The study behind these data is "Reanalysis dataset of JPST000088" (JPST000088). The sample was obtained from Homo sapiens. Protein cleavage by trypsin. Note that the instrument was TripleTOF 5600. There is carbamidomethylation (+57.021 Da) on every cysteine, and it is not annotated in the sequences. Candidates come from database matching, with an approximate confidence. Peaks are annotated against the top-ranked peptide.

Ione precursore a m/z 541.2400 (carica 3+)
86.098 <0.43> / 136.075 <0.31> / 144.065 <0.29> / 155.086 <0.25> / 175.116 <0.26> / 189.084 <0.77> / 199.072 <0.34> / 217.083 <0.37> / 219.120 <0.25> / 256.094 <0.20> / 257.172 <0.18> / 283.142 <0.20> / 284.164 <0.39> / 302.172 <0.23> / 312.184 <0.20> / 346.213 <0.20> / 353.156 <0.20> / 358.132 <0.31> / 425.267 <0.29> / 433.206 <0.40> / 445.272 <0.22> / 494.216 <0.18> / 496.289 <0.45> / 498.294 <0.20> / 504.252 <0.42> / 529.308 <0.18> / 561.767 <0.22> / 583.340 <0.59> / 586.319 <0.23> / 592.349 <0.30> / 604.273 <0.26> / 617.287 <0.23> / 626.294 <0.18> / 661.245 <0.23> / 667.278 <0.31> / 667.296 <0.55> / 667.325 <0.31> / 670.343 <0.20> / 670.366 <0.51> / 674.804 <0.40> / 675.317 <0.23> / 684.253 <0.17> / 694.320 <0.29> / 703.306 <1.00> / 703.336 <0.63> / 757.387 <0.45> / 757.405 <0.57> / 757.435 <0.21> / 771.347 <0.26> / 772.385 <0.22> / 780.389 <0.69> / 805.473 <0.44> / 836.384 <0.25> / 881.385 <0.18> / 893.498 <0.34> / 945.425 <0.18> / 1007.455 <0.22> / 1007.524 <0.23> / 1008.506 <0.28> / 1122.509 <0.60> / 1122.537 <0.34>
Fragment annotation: y1 at 175.116; y2 at 312.184; y3 at 425.267; y4 at 496.289; y5 at 583.340; y6 at 670.366; y7 at 757.387; y9^2+ at 504.252; y10 at 1122.509; y10^2+ at 561.767; y11^2+ at 626.294; y12^2+ at 674.804; y13^2+ at 703.336; b2 at 217.083; y11-H2O^2+ at 617.287; y13-H2O^2+ at 694.320; b2-H2O at 199.072; b3-H2O at 256.094; b7-H2O at 684.253; a2 at 189.084; imm. L/I at 86.098; imm. Y at 136.075
Leading candidate: DTGPEDSYSSSAIHR
Confidence: 0.99
Also possible: none
Formula: C66H100N20O28 | Theoretical neutral mass: 1620.7016 Da | Protein's organism: Homo sapiens | Measured neutral mass: 1620.698 Da | Order taken from the database: D1-T2, S7-Y8